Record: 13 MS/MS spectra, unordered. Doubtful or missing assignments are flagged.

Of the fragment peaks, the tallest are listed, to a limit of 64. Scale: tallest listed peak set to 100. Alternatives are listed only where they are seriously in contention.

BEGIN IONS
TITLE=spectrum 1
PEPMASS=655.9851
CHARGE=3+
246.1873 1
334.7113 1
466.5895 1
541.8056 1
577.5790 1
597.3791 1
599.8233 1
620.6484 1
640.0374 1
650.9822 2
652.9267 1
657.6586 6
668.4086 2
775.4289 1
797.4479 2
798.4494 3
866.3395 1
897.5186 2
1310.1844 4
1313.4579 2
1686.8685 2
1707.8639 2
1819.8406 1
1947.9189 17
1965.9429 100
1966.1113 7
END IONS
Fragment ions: y5 at 668.4086, y5(2+) at 334.7113, y6 at 797.4479, y8(2+) at 541.8056, y13 at 1707.8639, b14 at 1819.8406, b7-18 at 866.3395, precursor at 1965.9429
Peptide: EEEHMIDWVEK(cm)HVVK, probability 35%

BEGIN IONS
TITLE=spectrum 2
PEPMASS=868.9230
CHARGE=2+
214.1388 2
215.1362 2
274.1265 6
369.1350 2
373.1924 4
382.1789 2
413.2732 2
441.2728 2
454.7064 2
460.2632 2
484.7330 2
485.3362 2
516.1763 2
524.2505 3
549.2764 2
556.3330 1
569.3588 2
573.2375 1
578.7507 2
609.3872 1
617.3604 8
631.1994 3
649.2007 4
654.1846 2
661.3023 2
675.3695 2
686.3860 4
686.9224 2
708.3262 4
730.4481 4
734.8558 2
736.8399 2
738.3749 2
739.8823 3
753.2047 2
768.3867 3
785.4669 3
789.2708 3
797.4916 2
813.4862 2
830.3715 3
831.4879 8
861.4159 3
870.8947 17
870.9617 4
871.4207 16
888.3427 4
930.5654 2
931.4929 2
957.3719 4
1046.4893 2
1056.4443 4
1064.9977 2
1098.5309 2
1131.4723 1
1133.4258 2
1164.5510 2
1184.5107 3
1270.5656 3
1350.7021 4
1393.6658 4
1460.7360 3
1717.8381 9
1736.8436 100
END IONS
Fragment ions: y4 at 617.3604, y5 at 730.4481, y6 at 831.4879, y7 at 930.5654, y11 at 1350.7021, y12(2+) at 739.8823, y6-18 at 813.4862, y12-18 at 1460.7360, b3-18 at 369.1350, b4-18 at 516.1763, b5-18 at 631.1994, b7-18 at 789.2708, b8-18 at 888.3427, precursor at 1736.8436
Peptide: EEQM(ox)DGTVTLK(hib)DLR, probability 90%
Elemental formula: C71H121N19O29S
Calculated mass: 1735.8298 Da
Explained intensity: 48%

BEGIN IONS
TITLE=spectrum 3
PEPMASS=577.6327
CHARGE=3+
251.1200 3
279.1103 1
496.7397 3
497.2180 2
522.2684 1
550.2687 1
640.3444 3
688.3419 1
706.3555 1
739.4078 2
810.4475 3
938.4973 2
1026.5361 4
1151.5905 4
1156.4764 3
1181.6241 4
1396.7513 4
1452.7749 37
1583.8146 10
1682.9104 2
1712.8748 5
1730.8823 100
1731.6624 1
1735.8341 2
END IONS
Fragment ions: y5 at 640.3444, y6 at 739.4078, y7 at 810.4475, y8 at 938.4973, y11 at 1181.6241, y14 at 1583.8146, b4 at 550.2687, b6 at 706.3555, b9(2+) at 496.7397, b6-18 at 688.3419, precursor at 1730.8823
Peptide: FM(ox)GK(but)GVSQAVEHINK, probability 75%

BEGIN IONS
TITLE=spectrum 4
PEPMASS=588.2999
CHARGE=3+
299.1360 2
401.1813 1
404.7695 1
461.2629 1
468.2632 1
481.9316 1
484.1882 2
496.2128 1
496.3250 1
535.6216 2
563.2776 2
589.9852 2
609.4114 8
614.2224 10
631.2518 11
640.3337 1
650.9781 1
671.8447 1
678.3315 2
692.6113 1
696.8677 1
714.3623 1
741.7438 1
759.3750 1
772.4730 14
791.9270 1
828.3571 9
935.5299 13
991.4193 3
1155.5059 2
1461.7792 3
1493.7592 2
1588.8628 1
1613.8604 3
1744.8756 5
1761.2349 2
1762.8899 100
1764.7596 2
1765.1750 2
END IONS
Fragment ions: y4 at 496.3250, y5 at 609.4114, y6 at 772.4730, y7 at 935.5299, b5 at 614.2224, b6 at 828.3571, b7 at 991.4193, b7(2+) at 496.2128, y10-17(2+) at 696.8677, y11-17 at 1493.7592, precursor at 1762.8899
Peptide: HDTEMK(hib)YYIVHLK, probability 40%

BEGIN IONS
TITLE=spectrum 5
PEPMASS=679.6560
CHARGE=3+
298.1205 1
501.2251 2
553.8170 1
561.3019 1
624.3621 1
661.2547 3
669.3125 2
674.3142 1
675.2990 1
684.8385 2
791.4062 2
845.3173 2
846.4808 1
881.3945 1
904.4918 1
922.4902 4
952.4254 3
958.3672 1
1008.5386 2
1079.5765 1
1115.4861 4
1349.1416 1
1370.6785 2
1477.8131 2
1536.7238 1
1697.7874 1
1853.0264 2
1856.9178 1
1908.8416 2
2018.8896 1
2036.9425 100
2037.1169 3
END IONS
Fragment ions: y7 at 922.4902, y11(2+) at 684.8385, b7 at 669.3125, b9 at 881.3945, b10 at 952.4254, b11 at 1115.4861, y7-18 at 904.4918, y14-17 at 1697.7874
Peptide: GAHGAQFPDAYGK(hib)ELFDK, probability 35% / GAHGAQFPDAYGKELFDK(hib), probability 5%

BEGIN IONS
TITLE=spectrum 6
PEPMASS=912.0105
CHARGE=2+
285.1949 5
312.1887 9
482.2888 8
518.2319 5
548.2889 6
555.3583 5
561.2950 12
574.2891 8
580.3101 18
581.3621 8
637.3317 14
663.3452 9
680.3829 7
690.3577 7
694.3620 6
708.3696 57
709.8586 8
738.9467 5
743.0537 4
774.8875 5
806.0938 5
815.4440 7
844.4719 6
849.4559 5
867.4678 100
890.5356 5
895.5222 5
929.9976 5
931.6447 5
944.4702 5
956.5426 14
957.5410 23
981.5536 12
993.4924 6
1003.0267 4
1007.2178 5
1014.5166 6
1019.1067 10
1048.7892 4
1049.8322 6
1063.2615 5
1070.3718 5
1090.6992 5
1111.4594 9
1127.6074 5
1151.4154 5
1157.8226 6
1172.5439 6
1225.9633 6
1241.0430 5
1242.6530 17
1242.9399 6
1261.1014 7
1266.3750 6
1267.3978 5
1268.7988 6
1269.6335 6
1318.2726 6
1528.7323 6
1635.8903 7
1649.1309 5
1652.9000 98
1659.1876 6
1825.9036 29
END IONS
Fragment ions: y5 at 574.2891, y8 at 867.4678, y10 at 1127.6074, y11 at 1242.6530, y14 at 1652.9000, b4 at 482.2888, b5 at 581.3621, b8 at 956.5426, y8-18 at 849.4559, y14-17 at 1635.8903
Peptide: GLPK(hib)VDFLPPVGVENR, probability 35%

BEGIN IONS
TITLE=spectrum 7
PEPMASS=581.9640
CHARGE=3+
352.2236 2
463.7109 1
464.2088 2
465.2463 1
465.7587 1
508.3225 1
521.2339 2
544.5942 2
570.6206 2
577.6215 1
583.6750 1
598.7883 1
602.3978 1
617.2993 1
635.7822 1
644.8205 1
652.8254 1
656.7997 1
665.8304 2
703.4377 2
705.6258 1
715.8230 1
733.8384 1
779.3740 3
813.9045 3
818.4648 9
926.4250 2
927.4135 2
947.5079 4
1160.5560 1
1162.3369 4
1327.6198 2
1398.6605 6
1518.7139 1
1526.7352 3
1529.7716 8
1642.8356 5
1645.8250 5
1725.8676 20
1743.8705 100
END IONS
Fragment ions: y5 at 602.3978, y6 at 703.4377, y6(2+) at 352.2236, y7 at 818.4648, y8 at 947.5079, y13 at 1529.7716, b8 at 926.4250, b8(2+) at 463.7109, b9(2+) at 521.2339, b11(2+) at 635.7822, y8-18(2+) at 465.2463, y14-18(2+) at 813.9045, b7-18 at 779.3740, b13-18(2+) at 733.8384
Peptide: VDGHSSK(hib)EDTQTLLK, probability 35%

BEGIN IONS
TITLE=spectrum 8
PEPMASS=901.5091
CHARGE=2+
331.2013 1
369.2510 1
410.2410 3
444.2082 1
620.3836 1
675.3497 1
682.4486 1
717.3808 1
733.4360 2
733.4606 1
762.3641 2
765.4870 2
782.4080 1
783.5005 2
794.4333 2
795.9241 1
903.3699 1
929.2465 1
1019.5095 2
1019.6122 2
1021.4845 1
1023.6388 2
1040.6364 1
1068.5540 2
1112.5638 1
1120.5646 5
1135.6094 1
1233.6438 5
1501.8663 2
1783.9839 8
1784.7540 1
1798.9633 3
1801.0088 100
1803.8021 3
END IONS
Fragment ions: y3 at 331.2013, y6 at 675.3497, y7 at 762.3641, y10 at 1019.5095, y11 at 1120.5646, y12 at 1233.6438, y13(2+) at 717.3808, b4 at 369.2510, b6 at 682.4486, b7 at 783.5005, b10 at 1040.6364, b7-18 at 765.4870
Peptide: VIGVK(lac)LTGSLSGWTSPK, probability 40%

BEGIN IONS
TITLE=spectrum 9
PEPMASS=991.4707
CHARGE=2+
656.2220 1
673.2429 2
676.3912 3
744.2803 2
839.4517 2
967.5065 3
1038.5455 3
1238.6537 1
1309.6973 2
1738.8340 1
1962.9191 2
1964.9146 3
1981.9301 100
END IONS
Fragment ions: y5 at 676.3912, y6 at 839.4517, y7 at 967.5065, y8 at 1038.5455, y10 at 1238.6537, y11 at 1309.6973, y15 at 1738.8340, b6 at 673.2429, b7 at 744.2803, b6-17 at 656.2220, precursor at 1981.9301
Peptide: NEGENEASLAQYK(hib)ESVK, probability 40%

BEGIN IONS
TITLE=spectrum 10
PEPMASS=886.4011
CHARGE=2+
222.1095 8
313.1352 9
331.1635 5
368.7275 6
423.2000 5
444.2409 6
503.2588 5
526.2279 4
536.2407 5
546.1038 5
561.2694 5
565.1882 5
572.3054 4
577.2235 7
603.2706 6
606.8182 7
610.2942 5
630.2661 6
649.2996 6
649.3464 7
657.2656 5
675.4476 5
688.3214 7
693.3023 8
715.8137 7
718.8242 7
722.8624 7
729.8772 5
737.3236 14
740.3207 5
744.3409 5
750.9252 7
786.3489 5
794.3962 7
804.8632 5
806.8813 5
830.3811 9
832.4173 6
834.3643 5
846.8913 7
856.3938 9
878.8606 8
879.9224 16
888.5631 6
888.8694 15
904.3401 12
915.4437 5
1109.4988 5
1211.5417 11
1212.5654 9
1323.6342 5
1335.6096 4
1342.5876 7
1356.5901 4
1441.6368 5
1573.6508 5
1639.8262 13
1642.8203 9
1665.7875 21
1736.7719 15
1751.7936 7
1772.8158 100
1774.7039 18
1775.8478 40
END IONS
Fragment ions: none made
Peptide: unknown

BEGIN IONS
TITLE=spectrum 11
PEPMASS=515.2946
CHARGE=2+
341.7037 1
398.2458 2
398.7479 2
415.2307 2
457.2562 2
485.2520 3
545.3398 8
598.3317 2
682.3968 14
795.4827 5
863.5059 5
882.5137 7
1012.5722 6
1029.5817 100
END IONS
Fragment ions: y4 at 545.3398, y5 at 682.3968, y5(2+) at 341.7037, y6 at 795.4827, y6(2+) at 398.2458, y7 at 882.5137, b4 at 485.2520, b5 at 598.3317, y3-17 at 415.2307, a4 at 457.2562, precursor at 1029.5817
Peptide: FSLHLK(lac)GR, probability 85%
Elemental formula: C47H76N14O12
Calculated mass: 1028.5767 Da
Explained intensity: 91%

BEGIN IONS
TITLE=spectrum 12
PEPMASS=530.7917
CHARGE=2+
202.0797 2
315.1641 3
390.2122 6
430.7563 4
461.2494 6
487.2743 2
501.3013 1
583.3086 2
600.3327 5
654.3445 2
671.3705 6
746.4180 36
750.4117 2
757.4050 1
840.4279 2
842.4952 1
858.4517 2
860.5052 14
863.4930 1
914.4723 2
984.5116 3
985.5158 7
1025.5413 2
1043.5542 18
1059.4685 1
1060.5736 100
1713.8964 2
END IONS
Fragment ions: y3 at 390.2122, y4 at 461.2494, y6 at 746.4180, y8(2+) at 487.2743, b2 at 202.0797, b3 at 315.1641, b5 at 600.3327, b6 at 671.3705, b8 at 914.4723, b5-17 at 583.3086, b6-17 at 654.3445, b7-17 at 840.4279, precursor at 1060.5736
Peptide: SNIK(hib)AAWGK, probability 50%

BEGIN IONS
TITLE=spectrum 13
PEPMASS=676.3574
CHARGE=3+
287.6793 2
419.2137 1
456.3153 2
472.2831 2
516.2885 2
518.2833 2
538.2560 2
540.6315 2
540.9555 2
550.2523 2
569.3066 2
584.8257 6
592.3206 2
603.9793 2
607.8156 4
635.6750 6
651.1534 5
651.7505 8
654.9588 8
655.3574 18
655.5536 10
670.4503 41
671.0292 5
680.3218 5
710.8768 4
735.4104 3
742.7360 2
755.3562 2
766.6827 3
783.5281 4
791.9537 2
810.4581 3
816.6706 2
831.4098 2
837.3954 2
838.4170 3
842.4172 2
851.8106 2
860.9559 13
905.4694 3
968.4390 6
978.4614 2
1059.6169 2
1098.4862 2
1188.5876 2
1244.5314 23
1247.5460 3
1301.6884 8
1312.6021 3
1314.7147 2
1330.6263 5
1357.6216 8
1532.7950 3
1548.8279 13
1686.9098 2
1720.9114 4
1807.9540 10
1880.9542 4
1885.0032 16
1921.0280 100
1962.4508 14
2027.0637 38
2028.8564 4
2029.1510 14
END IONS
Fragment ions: none made
Peptide: not identified

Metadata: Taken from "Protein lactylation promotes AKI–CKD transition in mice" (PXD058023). Species sampled: Mus musculus. Proteolytic enzyme: trypsin. Data were collected on timsTOF Pro. The software merged each recognised isotope cluster into one peak at charge 1.